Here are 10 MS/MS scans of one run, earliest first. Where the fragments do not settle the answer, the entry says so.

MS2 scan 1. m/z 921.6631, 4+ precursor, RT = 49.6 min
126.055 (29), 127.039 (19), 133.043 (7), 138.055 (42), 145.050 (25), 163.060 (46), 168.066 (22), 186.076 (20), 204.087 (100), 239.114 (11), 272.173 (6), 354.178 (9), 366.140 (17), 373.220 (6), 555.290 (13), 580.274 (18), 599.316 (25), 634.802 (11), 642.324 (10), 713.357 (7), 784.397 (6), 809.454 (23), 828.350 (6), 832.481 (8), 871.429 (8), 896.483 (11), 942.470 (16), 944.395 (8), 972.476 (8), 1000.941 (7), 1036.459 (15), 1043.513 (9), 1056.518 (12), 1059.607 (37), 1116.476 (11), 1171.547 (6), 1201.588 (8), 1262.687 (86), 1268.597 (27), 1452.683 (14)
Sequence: HTSSSGAAEGASC(cam)SERPAGSLAC(cam)PSPNC(cam)SPLPETPR at M+1 [90%]
Observed mass: 3682.623 Da (M+1 peak)
Ion assignments: [(133.043, "C(cam) immonium"), (239.114, "b2"), (272.173, "y2"), (373.220, "y3"), (599.316, "y5"), (809.454, "y7"), (828.350, "b9"), (896.483, "y8"), (944.395, "b20 2+"), (1000.941, "b21 2+"), (1036.459, "b22 2+"), (1056.518, "y9"), (1116.476, "b23 2+")]

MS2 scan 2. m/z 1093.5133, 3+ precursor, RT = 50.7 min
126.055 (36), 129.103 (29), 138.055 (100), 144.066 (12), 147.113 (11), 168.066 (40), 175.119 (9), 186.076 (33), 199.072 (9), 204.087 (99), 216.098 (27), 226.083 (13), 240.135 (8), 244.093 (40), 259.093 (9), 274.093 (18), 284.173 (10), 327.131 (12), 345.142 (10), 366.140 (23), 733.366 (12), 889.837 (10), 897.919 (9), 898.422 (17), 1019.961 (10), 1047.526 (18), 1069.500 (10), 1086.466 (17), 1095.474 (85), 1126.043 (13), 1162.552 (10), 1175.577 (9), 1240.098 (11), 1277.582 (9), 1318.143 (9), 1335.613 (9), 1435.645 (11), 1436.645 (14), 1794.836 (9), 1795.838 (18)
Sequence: NETGGGEGVEVLVNEPYEKDDGEKGQYTHK [90%]
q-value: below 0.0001
Observed mass: 3277.518 Da
Ion assignments: [(129.103, "y1-H2O"), (147.113, "y1"), (216.098, "a2"), (226.083, "b2-H2O"), (244.093, "b2"), (284.173, "y2"), (327.131, "b3-H2O"), (345.142, "b3"), (733.366, "y6"), (897.919, "y15 2+"), (898.422, "y15 2+ isotope"), (1047.526, "y9"), (1162.552, "y10"), (1277.582, "y11"), (1794.836, "y15"), (1795.838, "y15 isotope")]

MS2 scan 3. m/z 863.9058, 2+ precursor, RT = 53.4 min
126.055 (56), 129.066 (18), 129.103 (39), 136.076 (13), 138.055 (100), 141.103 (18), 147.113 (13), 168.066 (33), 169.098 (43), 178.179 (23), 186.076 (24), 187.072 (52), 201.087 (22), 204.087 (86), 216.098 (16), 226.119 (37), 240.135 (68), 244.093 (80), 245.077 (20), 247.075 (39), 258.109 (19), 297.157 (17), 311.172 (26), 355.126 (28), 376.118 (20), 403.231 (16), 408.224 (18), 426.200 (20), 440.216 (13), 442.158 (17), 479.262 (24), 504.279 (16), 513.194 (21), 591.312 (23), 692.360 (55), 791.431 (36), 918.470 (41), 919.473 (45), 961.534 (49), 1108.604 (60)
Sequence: MDENEFVAVTSTNAAK [99%]
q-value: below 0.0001
Observed mass: 1725.797 Da
Ion assignments: [(129.103, "y1-H2O"), (147.113, "y1"), (247.075, "b2"), (376.118, "b3"), (403.231, "y4"), (504.279, "y5"), (591.312, "y6"), (692.360, "y7"), (791.431, "y8"), (961.534, "y10"), (1108.604, "y11")]

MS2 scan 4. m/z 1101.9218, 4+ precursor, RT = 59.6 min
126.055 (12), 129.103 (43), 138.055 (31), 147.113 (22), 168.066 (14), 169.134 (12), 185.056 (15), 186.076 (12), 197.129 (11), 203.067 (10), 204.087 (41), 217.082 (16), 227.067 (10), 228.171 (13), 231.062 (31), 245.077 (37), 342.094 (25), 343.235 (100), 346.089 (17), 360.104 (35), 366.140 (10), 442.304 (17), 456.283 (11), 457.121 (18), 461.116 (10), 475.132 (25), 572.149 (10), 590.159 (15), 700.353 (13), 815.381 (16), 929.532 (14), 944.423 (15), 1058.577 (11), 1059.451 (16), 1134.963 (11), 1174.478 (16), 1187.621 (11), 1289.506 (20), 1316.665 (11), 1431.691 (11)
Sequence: VKLDEDDEDDDEDDEDDEDDDDDDFDEEETEEKVPVK [90%]
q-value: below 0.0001
Observed mass: 4403.658 Da
Ion assignments: [(129.103, "y1-H2O"), (147.113, "y1"), (169.134, "VP-CO internal"), (197.129, "VP internal"), (203.067, "DD-CO internal"), (217.082, "DE-CO internal"), (227.067, "DE-H2O internal"), (228.171, "b2"), (231.062, "DD internal"), (245.077, "DE internal"), (342.094, "DED-H2O internal"), (343.235, "y3"), (346.089, "DDD internal"), (360.104, "DED internal"), (442.304, "y4"), (456.283, "b4"), (461.116, "DDDD internal"), (475.132, "DEDD internal"), (700.353, "b6"), (815.381, "b7"), (929.532, "y8"), (944.423, "b8"), (1058.577, "y9"), (1059.451, "b9"), (1134.963, "y19 2+"), (1174.478, "b10"), (1187.621, "y10"), (1289.506, "b11"), (1316.665, "y11"), (1431.691, "y12")]

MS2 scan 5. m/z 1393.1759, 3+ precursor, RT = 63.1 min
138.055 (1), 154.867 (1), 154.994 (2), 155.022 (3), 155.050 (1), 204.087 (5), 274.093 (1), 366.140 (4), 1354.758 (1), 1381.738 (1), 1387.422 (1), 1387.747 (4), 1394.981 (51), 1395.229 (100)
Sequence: LDEDDEDDDEDDEDDEDDDDDDFDEEETEEKVPVK [60%]; alternatively something else [40%]
Observed mass: 4176.506 Da
Ion assignments: none made

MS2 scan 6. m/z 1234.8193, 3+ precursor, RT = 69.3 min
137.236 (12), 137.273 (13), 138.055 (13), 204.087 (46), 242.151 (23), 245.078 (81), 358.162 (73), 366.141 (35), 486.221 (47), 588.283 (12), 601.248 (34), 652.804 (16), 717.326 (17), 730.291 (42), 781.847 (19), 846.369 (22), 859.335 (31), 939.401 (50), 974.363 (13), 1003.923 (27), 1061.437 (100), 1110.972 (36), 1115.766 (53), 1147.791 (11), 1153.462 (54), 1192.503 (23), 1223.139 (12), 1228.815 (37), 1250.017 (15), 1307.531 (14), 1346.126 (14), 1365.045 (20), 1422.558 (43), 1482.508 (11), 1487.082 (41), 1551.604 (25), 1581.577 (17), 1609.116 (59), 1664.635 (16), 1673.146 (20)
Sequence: DEIQDEEDDDDYVDEGEEEEEEEEEGLRGEK [99%]
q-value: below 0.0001
Observed mass: 3701.436 Da
Ion assignments: [(242.151, "IQ internal"), (245.078, "b2"), (358.162, "b3"), (486.221, "b4"), (588.283, "y10 2+"), (601.248, "b5"), (652.804, "y11 2+"), (717.326, "y12 2+"), (730.291, "b6"), (781.847, "y13 2+"), (846.369, "y14 2+"), (859.335, "b7"), (939.401, "y16 2+"), (974.363, "b8"), (1003.923, "y17 2+"), (1061.437, "y18 2+"), (1110.972, "y19 2+"), (1115.766, "y28 3+"), (1153.462, "y29 3+"), (1192.503, "y20 2+"), (1228.815, "prec-H2O 3+"), (1250.017, "y21 2+"), (1307.531, "y22 2+"), (1365.045, "y23 2+"), (1422.558, "y24 2+"), (1482.508, "b12"), (1487.082, "y25 2+"), (1551.604, "y26 2+"), (1581.577, "b13"), (1609.116, "y27 2+"), (1664.635, "y28-NH3 2+"), (1673.146, "y28 2+")]

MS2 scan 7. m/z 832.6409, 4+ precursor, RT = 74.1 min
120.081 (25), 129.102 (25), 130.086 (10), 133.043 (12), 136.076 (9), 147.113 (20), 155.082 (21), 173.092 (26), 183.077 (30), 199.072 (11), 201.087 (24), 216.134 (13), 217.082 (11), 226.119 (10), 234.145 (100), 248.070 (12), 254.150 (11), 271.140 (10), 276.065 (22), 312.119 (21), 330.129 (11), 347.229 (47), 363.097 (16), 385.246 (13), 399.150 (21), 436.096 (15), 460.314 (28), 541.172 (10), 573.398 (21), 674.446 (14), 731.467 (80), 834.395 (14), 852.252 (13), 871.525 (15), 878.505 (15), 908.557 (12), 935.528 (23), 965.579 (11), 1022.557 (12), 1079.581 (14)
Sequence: EAESC(cam)DC(cam)LQGFQLTHSLGGGTGSGM(ox)GTLLISK [75%]; alternatively EAESC(cam)DC(cam)LQGFQLTHSLGGGTGSGM(ox)GTLLLSK [15%]
These differ only by I and L, which have the same mass.
Observed mass: 3326.534 Da
Ion assignments (first sequence): [(120.081, "F immonium"), (129.102, "y1-H2O"), (130.086, "y1-NH3"), (133.043, "C(cam) immonium"), (147.113, "y1"), (173.092, "a2"), (183.077, "b2-H2O"), (199.072, "ES-H2O internal"), (201.087, "b2"), (216.134, "y2-H2O"), (217.082, "ES internal"), (234.145, "y2"), (248.070, "SC(cam) internal"), (276.065, "C(cam)D internal"), (312.119, "b3-H2O"), (330.129, "b3"), (347.229, "y3"), (363.097, "SC(cam)D internal"), (385.246, "GTLL internal"), (399.150, "b4-H2O"), (436.096, "C(cam)DC(cam) internal"), (460.314, "y4"), (573.398, "y5"), (674.446, "y6"), (731.467, "y7"), (852.252, "b7"), (871.525, "y9-CH4SO"), (878.505, "y8"), (935.528, "y9"), (1022.557, "y10"), (1079.581, "y11")]

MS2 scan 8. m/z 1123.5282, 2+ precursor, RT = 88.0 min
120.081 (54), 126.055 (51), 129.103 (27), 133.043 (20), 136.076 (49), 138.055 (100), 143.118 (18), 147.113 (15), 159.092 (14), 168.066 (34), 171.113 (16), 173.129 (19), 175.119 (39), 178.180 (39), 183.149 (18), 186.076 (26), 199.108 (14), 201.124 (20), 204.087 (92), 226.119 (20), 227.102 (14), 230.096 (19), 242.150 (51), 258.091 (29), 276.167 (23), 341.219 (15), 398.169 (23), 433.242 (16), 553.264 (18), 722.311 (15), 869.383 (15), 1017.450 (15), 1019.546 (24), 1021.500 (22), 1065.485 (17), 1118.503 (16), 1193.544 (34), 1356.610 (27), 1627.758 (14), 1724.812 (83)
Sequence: LQVYC(cam)DMTTDGGGWIVFQR [60%]; alternatively something else [40%]
Observed mass: 2245.042 Da
Ion assignments: [(120.081, "F immonium"), (133.043, "C(cam) immonium"), (136.076, "Y immonium"), (159.092, "W immonium"), (175.119, "y1"), (242.150, "b2"), (341.219, "b3"), (1019.546, "y9")]

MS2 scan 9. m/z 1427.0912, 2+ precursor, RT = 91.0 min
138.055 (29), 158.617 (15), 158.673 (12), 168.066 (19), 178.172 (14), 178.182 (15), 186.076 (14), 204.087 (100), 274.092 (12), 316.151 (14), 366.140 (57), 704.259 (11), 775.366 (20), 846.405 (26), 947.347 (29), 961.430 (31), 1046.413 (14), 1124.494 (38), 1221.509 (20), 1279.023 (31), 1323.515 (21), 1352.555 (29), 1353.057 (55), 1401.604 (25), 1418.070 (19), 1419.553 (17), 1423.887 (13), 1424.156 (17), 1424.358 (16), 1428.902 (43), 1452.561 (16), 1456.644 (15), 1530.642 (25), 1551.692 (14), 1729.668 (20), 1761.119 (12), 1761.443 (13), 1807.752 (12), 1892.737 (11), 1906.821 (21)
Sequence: ATMKDDLADYGGYEGGYVQDYEDFM [99%]
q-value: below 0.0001
Observed mass: 2852.168 Da
Ion assignments: [(704.259, "y5"), (775.366, "b7"), (846.405, "b8"), (947.347, "y7"), (961.430, "b9"), (1046.413, "y8"), (1124.494, "b10"), (1221.509, "b22 2+"), (1279.023, "b23 2+"), (1323.515, "y11"), (1352.555, "b24 2+"), (1353.057, "b24 2+ isotope"), (1401.604, "b13"), (1418.070, "prec-H2O 2+"), (1452.561, "y12"), (1530.642, "b14"), (1729.668, "y15"), (1807.752, "b17"), (1892.737, "y16"), (1906.821, "b18")]

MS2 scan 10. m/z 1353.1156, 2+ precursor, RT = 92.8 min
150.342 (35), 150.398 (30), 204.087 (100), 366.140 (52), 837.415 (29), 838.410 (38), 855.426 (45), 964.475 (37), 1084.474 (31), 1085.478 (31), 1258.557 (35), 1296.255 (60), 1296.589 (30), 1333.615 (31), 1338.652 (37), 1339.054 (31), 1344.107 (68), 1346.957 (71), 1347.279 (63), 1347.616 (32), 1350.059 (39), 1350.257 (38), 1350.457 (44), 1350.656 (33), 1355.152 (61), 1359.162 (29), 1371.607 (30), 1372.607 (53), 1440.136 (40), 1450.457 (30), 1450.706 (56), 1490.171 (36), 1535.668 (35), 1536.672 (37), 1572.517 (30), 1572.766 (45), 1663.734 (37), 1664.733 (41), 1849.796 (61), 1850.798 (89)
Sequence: YTNLSYIGEGAYGM(ox)VC(cam)SAYDNVNK [60%]; alternatively something else [40%]
Observed mass: 2704.217 Da
Ion assignments: [(837.415, "b7-H2O"), (838.410, "b7-NH3"), (855.426, "b7"), (1344.107, "prec-H2O 2+"), (1371.607, "b13-H2O"), (1372.607, "b13-NH3"), (1536.672, "b14"), (1664.733, "y15"), (1850.798, "y17")]

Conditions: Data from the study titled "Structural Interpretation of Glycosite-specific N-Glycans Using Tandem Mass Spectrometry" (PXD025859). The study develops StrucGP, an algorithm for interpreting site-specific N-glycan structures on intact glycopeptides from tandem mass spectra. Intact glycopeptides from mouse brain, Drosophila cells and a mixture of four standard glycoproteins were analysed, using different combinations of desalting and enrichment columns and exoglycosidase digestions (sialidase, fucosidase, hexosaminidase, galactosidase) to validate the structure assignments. Protease: trypsin. Instrument: Orbitrap Fusion Lumos; fragmentation: HCD.